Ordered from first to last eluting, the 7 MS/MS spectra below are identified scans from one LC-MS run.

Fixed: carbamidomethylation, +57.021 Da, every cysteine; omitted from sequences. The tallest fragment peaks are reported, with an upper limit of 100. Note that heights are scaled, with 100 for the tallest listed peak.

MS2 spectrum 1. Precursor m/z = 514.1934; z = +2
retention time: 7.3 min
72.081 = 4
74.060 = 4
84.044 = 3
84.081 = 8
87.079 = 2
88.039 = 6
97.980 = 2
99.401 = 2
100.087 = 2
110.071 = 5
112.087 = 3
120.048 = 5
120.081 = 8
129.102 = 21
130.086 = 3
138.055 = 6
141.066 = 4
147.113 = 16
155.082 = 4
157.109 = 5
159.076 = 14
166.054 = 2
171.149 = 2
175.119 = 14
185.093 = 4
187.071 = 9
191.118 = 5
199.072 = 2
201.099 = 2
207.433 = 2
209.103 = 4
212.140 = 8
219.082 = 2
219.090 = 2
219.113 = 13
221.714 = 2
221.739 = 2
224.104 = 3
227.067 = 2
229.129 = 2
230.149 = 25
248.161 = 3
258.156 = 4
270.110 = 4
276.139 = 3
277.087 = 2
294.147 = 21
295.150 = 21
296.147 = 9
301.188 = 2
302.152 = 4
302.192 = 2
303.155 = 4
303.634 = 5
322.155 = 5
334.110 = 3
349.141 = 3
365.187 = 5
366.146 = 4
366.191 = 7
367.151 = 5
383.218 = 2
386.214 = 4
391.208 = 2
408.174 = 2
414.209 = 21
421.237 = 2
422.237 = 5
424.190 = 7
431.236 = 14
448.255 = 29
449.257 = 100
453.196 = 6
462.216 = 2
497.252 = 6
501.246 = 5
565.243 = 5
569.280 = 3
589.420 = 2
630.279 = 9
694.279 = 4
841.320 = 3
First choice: DAM(+15.99)ENEM(+15.99)R [fairly high, 90%]
Theoretical neutral mass: 1026.3746 Da
Precursor error: -2.3 ppm
Protein: MICOS complex subunit MIC60 (IMMT, Q16891)
Protein positions: 473-480
Measured neutral mass: 1026.372 Da
Fragment annotation: imm(E-H2O) = 84.044; a1 = 88.039; imm(R-NH3) = 112.087; y1-H2O = 157.109; a2 = 159.076; y1 = 175.119; b2 = 187.071; y2-CH4SO = 258.156; b3-CH4SO = 270.110; y2 = 322.155; b3 = 334.110; y4-CH4SO = 501.246; y4 = 565.243; y5 = 694.279; y6 = 841.320

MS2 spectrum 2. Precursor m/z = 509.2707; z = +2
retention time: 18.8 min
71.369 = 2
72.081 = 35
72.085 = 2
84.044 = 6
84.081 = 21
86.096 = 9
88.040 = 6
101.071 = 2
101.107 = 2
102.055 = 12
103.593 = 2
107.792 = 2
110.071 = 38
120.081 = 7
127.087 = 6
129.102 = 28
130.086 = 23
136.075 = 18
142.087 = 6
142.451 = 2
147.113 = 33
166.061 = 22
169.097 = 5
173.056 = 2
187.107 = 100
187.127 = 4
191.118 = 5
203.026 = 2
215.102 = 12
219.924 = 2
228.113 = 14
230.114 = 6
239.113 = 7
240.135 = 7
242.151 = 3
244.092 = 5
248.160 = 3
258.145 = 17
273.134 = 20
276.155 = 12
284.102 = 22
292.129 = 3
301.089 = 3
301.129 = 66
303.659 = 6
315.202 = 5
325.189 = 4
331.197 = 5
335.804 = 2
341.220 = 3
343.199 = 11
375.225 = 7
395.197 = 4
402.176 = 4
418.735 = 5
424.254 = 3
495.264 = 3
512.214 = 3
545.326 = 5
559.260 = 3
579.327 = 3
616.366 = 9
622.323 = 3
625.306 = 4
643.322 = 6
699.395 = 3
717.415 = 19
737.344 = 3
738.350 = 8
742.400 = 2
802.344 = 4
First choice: YHTAGLVEK [high, 99%]
Theoretical neutral mass: 1016.5291 Da
Precursor error: -2.2 ppm
Protein: Unconventional myosin-XIX (MYO19, Q96H55)
Protein positions: 538-546
Measured neutral mass: 1016.527 Da
Fragment annotation: imm(V) = 72.081; imm(E-H2O) = 84.044; imm(K-NH3) = 84.081; imm(L/I) = 86.096; imm(K) = 101.107; imm(E) = 102.055; imm(H) = 110.071; y1-H2O = 129.102; y1-NH3 = 130.086; imm(Y) = 136.075; y1 = 147.113; int(TAG) = 230.114; int(HT) = 239.113; int(AGL) = 242.151; y2-H2O = 258.145; a2 = 273.134; y2 = 276.155; b2 = 301.129; int(AGLV) = 341.220; int(TAGL) = 343.199; y3 = 375.225; b3 = 402.176; y8-H2O^2 = 418.735; y5 = 545.326; y6 = 616.366; b6-H2O = 625.306; b6 = 643.322; y7-H2O = 699.395; y7 = 717.415

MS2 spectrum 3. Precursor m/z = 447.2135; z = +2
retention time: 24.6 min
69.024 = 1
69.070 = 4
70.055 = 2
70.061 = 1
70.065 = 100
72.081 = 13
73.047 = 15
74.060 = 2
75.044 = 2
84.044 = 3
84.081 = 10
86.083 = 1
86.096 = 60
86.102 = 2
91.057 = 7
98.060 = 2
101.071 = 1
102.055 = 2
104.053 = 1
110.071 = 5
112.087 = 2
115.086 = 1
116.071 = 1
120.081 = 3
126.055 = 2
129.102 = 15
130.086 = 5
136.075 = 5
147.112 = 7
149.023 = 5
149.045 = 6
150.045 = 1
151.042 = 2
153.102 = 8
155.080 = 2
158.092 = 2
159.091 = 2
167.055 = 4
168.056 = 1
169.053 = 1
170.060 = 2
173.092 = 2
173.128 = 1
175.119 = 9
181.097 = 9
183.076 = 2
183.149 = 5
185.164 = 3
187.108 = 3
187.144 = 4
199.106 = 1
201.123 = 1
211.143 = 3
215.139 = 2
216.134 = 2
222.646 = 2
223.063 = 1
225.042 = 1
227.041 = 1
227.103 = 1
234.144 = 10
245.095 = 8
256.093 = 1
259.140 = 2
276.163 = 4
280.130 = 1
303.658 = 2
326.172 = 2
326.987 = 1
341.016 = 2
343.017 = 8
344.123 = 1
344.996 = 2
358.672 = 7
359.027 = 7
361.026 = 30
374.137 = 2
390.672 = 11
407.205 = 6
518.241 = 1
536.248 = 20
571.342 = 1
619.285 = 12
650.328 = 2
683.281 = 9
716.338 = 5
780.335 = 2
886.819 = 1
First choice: IPM(+15.99)EMTR [high, 99%]
Theoretical neutral mass: 892.4147 Da
Precursor error: -2.5 ppm
Protein: Large ribosomal subunit protein uL23m (MRPL23, Q16540)
Protein positions: 44-50
Measured neutral mass: 892.412 Da
Fragment annotation: imm(P) = 70.065; imm(T) = 74.060; imm(E-H2O) = 84.044; imm(L/I) = 86.096; imm(E) = 102.055; imm(M) = 104.053; imm(R-NH3) = 112.087; y1-NH3 = 158.092; y1 = 175.119; a2 = 183.149; b2 = 211.143; int(PM(+15.99)) = 245.095; y2-NH3 = 259.140; y2 = 276.163; y6-CH4SO^2 = 358.672; int(PM(+15.99)E) = 374.137; y6^2 = 390.672; y3 = 407.205; y4-H2O = 518.241; y4 = 536.248; y5-CH4SO = 619.285; y5 = 683.281; y6-CH4SO = 716.338; y6 = 780.335

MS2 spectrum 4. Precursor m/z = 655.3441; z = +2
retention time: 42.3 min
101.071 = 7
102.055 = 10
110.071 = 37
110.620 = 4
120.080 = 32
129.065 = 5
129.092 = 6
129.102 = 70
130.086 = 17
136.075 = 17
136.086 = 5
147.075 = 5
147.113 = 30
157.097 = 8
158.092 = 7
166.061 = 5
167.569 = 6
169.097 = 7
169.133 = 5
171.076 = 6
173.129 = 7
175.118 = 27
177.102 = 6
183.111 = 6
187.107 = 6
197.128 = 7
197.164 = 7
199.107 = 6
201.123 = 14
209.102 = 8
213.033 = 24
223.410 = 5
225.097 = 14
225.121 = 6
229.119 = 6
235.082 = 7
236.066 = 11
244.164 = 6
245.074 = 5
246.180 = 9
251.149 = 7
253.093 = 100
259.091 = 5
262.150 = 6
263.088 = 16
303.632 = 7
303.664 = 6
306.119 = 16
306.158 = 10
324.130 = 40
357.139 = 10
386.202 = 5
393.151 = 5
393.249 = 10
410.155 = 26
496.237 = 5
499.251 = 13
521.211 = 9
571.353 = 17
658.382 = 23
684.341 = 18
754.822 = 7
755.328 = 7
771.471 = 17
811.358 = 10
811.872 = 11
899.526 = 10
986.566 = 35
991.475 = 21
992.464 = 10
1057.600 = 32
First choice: DHASQLSPVLSR [high, 99%]
Theoretical neutral mass: 1308.6786 Da
Precursor error: -3.8 ppm
Protein: Zinc finger CCCH domain-containing protein 3 (ZC3H3, Q8IXZ2)
Protein positions: 402-413
Measured neutral mass: 1308.674 Da
Fragment annotation: imm(Q) = 101.071; imm(H) = 110.071; y1-NH3 = 158.092; int(PV-CO) = 169.133; int(LS-CO) = 173.129; y1 = 175.118; int(LS-H2O) = 183.111; int(PV) = 197.128; int(LS) = 201.123; int(HA) = 209.102; a2 = 225.097; b2-H2O = 235.082; b2 = 253.093; y2 = 262.150; b3-H2O = 306.119; b3 = 324.130; b4-H2O = 393.151; b5-H2O = 521.211; y5 = 571.353; y6 = 658.382; y7 = 771.471; y8 = 899.526; y9 = 986.566; y10 = 1057.600

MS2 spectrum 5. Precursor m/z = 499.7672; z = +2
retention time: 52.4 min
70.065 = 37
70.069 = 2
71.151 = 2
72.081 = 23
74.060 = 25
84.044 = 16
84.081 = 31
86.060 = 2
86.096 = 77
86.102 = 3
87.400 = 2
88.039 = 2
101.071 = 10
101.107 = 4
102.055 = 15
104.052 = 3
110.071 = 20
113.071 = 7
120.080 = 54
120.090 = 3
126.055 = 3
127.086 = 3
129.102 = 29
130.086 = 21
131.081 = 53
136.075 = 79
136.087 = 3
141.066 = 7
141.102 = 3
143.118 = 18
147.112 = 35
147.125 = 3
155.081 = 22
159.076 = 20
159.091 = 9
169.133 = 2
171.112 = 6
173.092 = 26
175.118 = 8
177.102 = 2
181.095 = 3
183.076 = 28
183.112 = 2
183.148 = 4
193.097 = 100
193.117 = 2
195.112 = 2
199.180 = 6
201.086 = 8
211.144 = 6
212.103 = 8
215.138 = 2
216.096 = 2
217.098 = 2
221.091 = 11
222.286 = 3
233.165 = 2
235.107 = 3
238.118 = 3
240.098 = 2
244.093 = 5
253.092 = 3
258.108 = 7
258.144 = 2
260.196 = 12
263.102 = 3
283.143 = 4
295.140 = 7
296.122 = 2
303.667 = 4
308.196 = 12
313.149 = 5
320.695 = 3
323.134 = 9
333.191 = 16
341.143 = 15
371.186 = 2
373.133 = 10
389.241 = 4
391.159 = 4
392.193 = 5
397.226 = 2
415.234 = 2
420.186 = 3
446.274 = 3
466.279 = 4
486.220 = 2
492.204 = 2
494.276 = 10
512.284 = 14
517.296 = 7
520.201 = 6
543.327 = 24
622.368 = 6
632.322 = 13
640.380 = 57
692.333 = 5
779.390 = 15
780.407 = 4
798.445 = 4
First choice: EAGTPPLWK [high, 99%]
Theoretical neutral mass: 997.5233 Da
Precursor error: -3.4 ppm
Protein: Double-stranded RNA-specific adenosine deaminase (ADAR, P55265)
Protein positions: 188-196
Measured neutral mass: 997.520 Da
Fragment annotation: imm(P) = 70.065; imm(T) = 74.060; imm(E-H2O) = 84.044; imm(K-NH3) = 84.081; imm(L/I) = 86.096; imm(K) = 101.107; a1 = 102.055; y1-H2O = 129.102; y1-NH3 = 130.086; y1 = 147.112; imm(W) = 159.091; a2 = 173.092; b2-H2O = 183.076; b2 = 201.086; b3-H2O = 240.098; b3 = 258.108; int(PPL) = 308.196; y5^2 = 320.695; y2 = 333.191; b4-H2O = 341.143; y3 = 446.274; int(PPLW) = 494.276; y4 = 543.327; y5 = 640.380; y7 = 798.445
Looks chimeric with: GYFDQELK, charge 2, m/z 500.24; its peaks: b2 = 221.091; y2 = 260.196; y3 = 389.241; y4 = 517.296; y5 = 632.322; y6 = 779.390

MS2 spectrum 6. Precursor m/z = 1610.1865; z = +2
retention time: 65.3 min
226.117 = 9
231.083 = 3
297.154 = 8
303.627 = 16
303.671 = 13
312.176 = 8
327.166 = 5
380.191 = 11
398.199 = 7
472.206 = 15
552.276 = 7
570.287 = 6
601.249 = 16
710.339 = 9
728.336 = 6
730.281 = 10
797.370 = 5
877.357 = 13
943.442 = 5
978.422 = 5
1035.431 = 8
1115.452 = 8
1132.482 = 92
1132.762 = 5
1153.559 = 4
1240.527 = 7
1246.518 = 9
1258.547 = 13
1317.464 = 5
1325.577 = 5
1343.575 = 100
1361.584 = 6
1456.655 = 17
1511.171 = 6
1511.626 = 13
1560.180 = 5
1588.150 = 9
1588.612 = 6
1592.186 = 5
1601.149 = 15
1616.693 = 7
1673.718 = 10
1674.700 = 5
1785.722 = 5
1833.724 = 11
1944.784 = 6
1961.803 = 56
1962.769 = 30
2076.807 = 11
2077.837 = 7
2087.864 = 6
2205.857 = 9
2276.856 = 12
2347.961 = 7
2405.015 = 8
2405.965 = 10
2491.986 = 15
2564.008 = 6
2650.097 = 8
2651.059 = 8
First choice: TPGAATASASGAAEDGACGCLPNPGTFEECHR [fairly high, 90%]
Theoretical neutral mass: 3218.3452 Da
Precursor error: +4.1 ppm
Protein: Mitochondrial import receptor subunit TOM40 homolog (TOMM40, O96008)
Protein positions: 57-88
Measured neutral mass: 3218.358 Da
Fragment annotation: int(PGA) = 226.117; int(PGAA) = 297.154; y2 = 312.176; b4 = 327.166; b5-H2O = 380.191; b5 = 398.199; y3 = 472.206; b7-H2O = 552.276; b7 = 570.287; y4 = 601.249; b9-H2O = 710.339; y5 = 730.281; b10-H2O = 797.370; y6 = 877.357; b12 = 943.442; y7 = 978.422; y8 = 1035.431; y9-NH3 = 1115.452; y9 = 1132.482; b15-H2O = 1240.527; y10 = 1246.518; b15 = 1258.547; y11-H2O = 1325.577; y11 = 1343.575; y12 = 1456.655; precursor-H2O^2 = 1601.149; y13 = 1616.693; y14 = 1673.718; y15 = 1833.724; y17-NH3 = 1944.784; y17 = 1961.803; y18 = 2076.807; b23 = 2087.864; y19 = 2205.857; y21 = 2347.961; y23 = 2491.986; y25 = 2650.097

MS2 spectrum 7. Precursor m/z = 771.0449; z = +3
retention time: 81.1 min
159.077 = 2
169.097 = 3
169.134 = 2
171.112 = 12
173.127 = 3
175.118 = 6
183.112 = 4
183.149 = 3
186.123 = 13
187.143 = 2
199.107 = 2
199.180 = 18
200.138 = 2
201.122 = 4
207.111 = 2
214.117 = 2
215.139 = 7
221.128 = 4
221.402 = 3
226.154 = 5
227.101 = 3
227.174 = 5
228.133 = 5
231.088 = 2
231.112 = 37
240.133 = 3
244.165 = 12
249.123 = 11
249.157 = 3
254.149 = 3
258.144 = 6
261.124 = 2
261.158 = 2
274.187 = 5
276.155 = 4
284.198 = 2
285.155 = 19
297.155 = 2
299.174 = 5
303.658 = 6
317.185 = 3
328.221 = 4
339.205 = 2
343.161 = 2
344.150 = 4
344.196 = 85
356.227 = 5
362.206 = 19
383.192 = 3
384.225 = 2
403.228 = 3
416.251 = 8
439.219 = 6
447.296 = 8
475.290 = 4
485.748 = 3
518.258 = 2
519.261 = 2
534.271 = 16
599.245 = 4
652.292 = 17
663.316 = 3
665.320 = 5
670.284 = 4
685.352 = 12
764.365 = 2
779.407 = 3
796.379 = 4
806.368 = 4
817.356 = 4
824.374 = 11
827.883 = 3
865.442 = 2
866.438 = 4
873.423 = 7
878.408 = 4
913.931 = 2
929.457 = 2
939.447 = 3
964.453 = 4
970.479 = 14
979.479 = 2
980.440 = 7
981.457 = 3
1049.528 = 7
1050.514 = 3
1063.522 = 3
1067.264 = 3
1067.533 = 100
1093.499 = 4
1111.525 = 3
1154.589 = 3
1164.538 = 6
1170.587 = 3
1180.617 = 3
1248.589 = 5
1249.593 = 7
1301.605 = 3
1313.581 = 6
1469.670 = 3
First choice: GLNVTATGAGPAHALYFACYEK [fairly high, 90%]
Theoretical neutral mass: 2310.1103 Da
Precursor error: +1.1 ppm
Protein: Mitoferrin-2 (SLC25A28, Q96A46)
Protein positions: 133-154
Measured neutral mass: 2310.113 Da
Fragment annotation: b2 = 171.112; y2-H2O = 258.144; y2 = 276.155; b3 = 285.155; a4 = 356.227; b4 = 384.225; y3 = 439.219; y4 = 599.245; y5 = 670.284; y6 = 817.356; y15^2 = 827.883; y16^2 = 878.408; y17^2 = 913.931; y18^2 = 964.453; y8 = 1093.499; y9 = 1164.538; y10 = 1301.605; y12 = 1469.670
Looks chimeric with: LIGEM(+15.99)NSLFDEVR, charge 2, m/z 769.88; its peaks: y1 = 175.118; b2 = 227.174; y2 = 274.187; b3 = 284.198; y3 = 403.228; y4 = 518.258; y5 = 665.320; y7 = 865.442; y8 = 979.479

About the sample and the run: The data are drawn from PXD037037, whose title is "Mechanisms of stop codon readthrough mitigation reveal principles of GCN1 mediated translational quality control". The study's record names Caenorhabditis elegans and Homo sapiens. The protease used was trypsin. Fragmentation: HCD; instrument: Q Exactive HF.